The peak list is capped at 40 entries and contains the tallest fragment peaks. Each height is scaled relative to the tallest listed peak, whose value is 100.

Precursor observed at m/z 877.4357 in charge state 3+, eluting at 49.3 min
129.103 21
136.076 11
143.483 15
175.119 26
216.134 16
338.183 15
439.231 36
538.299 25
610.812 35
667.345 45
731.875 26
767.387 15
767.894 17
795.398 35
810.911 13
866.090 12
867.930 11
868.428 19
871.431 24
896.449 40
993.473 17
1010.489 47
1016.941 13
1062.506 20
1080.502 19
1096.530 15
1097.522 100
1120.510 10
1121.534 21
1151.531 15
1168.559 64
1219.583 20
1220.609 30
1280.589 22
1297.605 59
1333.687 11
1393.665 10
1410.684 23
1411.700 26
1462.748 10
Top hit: SKKYELDQEVIEASNTQEVTYR
Probability correct: 0.99
Close rivals: none found
Precursor mass error: -0.7 ppm
Share of listed intensity explained: 90%
Cleavages seen: 15 of 21
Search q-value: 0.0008
Order taken from the database: S1-K2, K3-Y4, E5-E9
Interpreted peaks: {"y(9)": 1097.522, "y(10)": 1168.559, "y(11)": 1297.605, "y(8)": 1010.489, "y(5)": 667.345, "y(7)": 896.449, "y(3)": 439.231, "y(6)": 795.398, "b(10)^2+": 610.812, "b(10)": 1220.609, "b(12)^2+": 731.875, "y(1)": 175.119, "y(4)": 538.299, "prec-H2O^3+": 871.431, "y(12)": 1410.684, "y(11)-NH3": 1280.589, "b(9)": 1121.534, "y(18)^2+": 1062.506, "b(21)-H2O^2+": 1219.583, "b(15)^2+ 13C": 868.428, "y(9)-NH3": 1080.502, "b(13)^2+ 13C": 767.894, "y(8)-NH3": 993.473, "b(2)": 216.134, "y(10)-NH3": 1151.531, "y(2)": 338.183, "b(13)^2+": 767.387, "b(19)^2+": 1096.530, "b(14)^2+": 810.911, "Imm-Y": 136.076, "b(15)^2+": 867.930, "b(11)": 1333.687, "b(12)": 1462.748, "y(12)-NH3": 1393.665}

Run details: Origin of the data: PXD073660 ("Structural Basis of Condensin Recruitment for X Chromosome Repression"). Organism of origin: Caenorhabditis elegans. Recombinant proteins cross-linked with 0.5 mM BS3, cross-linked bands excised from SDS-PAGE, in-gel trypsin digest; Vanquish Neo with 50 cm µPAC Neo column, 60 min gradient; Orbitrap Ascend DDA, stepped HCD. Experimental condition: treatment: BS3 cross-linking; dose: 0.5 mM BS3; extract: in-gel trypsin digest of cross-linked bands. The protein sample was treated with trypsin for digestion. Instrument | Orbitrap Ascend.